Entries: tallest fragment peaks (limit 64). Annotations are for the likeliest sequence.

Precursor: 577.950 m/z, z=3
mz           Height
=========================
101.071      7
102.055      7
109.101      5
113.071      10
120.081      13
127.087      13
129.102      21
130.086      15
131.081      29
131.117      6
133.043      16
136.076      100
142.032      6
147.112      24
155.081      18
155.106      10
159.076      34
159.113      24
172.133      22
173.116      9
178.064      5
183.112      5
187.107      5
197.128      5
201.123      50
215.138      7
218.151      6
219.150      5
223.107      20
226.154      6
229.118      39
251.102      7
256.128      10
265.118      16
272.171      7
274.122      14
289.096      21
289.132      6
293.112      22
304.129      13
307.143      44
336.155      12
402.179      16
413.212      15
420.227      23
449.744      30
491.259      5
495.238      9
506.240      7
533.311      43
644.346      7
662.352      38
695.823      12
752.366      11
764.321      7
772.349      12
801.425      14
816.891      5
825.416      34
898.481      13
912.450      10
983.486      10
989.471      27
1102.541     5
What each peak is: y1 (147.112); y2 (218.151); y5 (506.240); y7 (764.321); y9 (989.471); y9++ (495.238); y10 (1102.541); y12++ (695.823); y13++ (752.366); y14++ (816.891); b2 (229.118); y1-H2O (129.102); y1-NH3 (130.086); a2 (201.123); internal GAC(+57.02) (289.096); internal IC(+57.02)Q (402.179); immonium Q (101.071); immonium E (102.055); immonium C(cam) (133.043)
Best match: VEIC(+57.02)QLPKEEGAC(+57.02)AK
Assignment confidence: 99%
Modified residues: carbamidomethylation on C4 and carbamidomethylation on C13
Formula: C72H122N20O25S2
Calculated mass: 1730.8331 Da
Backbone bonds with an ion: 9 of 14
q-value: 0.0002
Protein: Collagen alpha-3(VI) chain isoform X1 (LOC106581666, A0A1S3NVS2)
Protein positions: 2891-2905
Precursor neutral mass: 1730.828 Da
Residues the ladder does not order: C4-Q5, P7-K8, G11-C13

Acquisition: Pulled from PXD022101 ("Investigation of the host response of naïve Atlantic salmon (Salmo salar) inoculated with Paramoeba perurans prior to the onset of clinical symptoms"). Taxonomy: Salmo salar. Sample conditions: material: blood serum. The proteins were cleaved with trypsin. Instrument: Q Exactive; fragmentation: HCD.